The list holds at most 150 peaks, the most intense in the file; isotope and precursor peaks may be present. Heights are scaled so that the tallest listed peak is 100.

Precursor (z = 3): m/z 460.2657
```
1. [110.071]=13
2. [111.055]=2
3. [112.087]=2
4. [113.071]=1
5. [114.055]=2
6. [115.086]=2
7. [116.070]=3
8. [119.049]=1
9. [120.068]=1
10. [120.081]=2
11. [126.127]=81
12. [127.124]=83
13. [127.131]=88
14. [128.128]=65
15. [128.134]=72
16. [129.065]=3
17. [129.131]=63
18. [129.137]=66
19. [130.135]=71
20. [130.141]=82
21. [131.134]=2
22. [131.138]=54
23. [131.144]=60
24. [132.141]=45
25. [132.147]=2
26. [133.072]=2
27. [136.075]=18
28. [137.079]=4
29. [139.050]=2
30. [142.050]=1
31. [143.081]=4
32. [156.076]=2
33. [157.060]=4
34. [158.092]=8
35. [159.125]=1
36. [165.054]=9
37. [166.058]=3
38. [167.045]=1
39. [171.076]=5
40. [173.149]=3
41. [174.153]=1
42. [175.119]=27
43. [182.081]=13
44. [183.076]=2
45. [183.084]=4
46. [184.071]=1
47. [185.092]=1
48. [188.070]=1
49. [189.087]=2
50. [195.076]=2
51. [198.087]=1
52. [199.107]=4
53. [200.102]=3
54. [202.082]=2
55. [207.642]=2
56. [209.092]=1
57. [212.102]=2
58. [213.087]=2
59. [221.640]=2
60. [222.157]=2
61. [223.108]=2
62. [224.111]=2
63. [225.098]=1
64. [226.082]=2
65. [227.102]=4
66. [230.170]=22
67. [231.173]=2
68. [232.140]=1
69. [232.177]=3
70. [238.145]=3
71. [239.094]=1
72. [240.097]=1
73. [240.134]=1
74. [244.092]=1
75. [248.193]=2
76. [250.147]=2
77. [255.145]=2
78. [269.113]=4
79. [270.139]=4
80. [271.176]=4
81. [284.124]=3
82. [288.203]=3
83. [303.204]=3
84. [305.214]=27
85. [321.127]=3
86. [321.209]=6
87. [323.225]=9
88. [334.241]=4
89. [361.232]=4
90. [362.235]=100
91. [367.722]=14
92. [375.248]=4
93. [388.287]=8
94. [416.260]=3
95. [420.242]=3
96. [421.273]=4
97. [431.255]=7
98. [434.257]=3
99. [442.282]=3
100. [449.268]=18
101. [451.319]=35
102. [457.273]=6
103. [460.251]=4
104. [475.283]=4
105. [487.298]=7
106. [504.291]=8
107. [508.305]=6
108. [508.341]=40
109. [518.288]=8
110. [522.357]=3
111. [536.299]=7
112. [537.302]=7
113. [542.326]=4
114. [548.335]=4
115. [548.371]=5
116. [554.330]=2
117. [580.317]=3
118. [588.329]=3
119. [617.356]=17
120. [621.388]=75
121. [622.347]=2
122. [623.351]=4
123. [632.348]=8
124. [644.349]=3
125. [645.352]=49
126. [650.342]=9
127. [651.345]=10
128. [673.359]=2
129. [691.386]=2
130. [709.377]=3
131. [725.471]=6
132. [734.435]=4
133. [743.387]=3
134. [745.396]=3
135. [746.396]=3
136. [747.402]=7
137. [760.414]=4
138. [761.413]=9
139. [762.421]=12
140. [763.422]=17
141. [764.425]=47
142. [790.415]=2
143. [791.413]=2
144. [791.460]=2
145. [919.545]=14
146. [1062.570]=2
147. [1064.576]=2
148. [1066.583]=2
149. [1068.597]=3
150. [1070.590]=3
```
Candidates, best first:
- (tmtpro)-GP(ox)P(ox)GP(ox)P(ox)GK(tmtpro), 0.90
Elemental formula: C48[13C]14H101N11[15N]4O19 | Precursor mass error: +0.2 ppm | Intensity explained: 68% | Bond coverage: 7 of 7 | Measured neutral mass: 1377.775 Da
Fragment matches: 451.319 is y1+ | 508.341 is y2+ | 621.388 is y3+ | 734.435 is y4+ | 367.722 is y4++ | 791.460 is y5+ | 362.235 is b1+ | 475.283 is b2+ | 588.329 is b3+ | 645.352 is b4+ | 457.273 is b2-H2O+ | 334.241 is a1+ | 617.356 is a4+ | 284.124 is internal P(ox)P(ox)G | 305.214 is intact tag | 126.127 is reporter | 127.124 is reporter | 127.131 is reporter | 128.128 is reporter | 128.134 is reporter | 129.131 is reporter | 129.137 is reporter | 130.135 is reporter | 130.141 is reporter | 131.134 is reporter | 131.138 is reporter | 131.144 is reporter | 132.141 is reporter | 132.147 is reporter

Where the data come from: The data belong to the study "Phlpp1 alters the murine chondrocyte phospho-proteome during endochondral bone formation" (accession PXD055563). The specimen is from Mus musculus. Sample details: material: chondrocytes; extract: total protein (unenriched); fraction: 04. The protease here was trypsin. Source instrument: Orbitrap Fusion Lumos.